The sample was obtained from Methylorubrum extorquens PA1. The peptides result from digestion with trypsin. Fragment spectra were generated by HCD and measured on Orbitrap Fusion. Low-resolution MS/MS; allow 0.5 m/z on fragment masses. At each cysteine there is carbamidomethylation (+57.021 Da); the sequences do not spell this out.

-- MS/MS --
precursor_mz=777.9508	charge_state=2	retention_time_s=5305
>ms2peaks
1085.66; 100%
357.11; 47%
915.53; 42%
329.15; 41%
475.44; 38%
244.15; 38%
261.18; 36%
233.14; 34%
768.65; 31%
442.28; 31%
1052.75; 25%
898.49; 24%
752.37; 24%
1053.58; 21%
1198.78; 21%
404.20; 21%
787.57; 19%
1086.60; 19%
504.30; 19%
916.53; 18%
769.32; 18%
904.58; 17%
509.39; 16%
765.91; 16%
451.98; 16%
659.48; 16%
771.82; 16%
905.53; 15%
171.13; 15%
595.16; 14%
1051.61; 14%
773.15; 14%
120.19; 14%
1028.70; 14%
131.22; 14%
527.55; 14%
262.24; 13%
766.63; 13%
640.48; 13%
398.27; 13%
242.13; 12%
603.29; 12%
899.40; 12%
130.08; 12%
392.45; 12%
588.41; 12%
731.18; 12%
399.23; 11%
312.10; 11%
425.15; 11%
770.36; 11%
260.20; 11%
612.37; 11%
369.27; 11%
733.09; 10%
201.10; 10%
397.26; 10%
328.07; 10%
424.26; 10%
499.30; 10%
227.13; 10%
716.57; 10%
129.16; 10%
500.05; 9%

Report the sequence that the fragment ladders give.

For precursor m/z 777.9508 and charge 2+: neutral mass 1553.887 Da.

y ions read from the C-terminal end; the starting point is water plus a proton (19.018):
y2 260.20: +241.18 = a gap that may be K/Q + L/I (this step gives no order)
y4 404.20: +144.00 = a gap that may be G + S (this step gives no order)
y5 475.44: +71.24 = A
y6 588.41: +112.97 = L/I
y7 659.48: +71.07 = A
y8 787.57: +128.09 = K/Q
y9 915.53: +127.96 = K/Q
y10 1028.70: +113.17 = L/I
y11 1085.66: +56.96 = G
y12 1198.78: +113.12 = L/I
Taking the last y ion from MH+ leaves 356.11 = a stretch that the mass alone does not identify

b-ion ladder, read starting at the N-terminus, from a single proton (1.007):
b? 129.16: +128.15 = a gap that may be K/Q, or A + G (this step gives no order)
b? 244.15: +114.99 = D
b? 357.11: +112.96 = L/I
b? 527.55: +170.44 = a gap that may be A + V, or G + L/I (this step gives no order)
b? 640.48: +112.93 = L/I

These singly charged ions give only part of the sequence: [128.15 Da]DLLGL(K/Q)(K/Q)ALA[144.00 Da][241.18 Da]. L = Leu or Ile.

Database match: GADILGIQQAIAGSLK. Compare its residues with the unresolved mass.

128.15 Da is GA, whose residues add up to 128.059.
144.00 Da is GS, whose residues add up to 144.053.
241.18 Da is LK, whose residues add up to 241.179.
The peptide's calculated mass is 1553.878 Da.

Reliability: 0.90
Peaks accounted for: 129.16 (b2), 130.08 (y1-NH3), 244.15 (b3), 260.20 (y2), 329.15 (a4 or y3-H2O), 357.11 (b4), 404.20 (y4), 442.28 (a5), 475.44 (y5), 499.30 (a6), 509.39 (b6-H2O), 527.55 (b6), 588.41 (y6), 612.37 (a7), 640.48 (b7), 659.48 (y7), 787.57 (y8), 915.53 (y9), 916.53 (y9 13C), 1028.70 (y10), 1085.66 (y11), 1086.60 (y11 13C), 1198.78 (y12)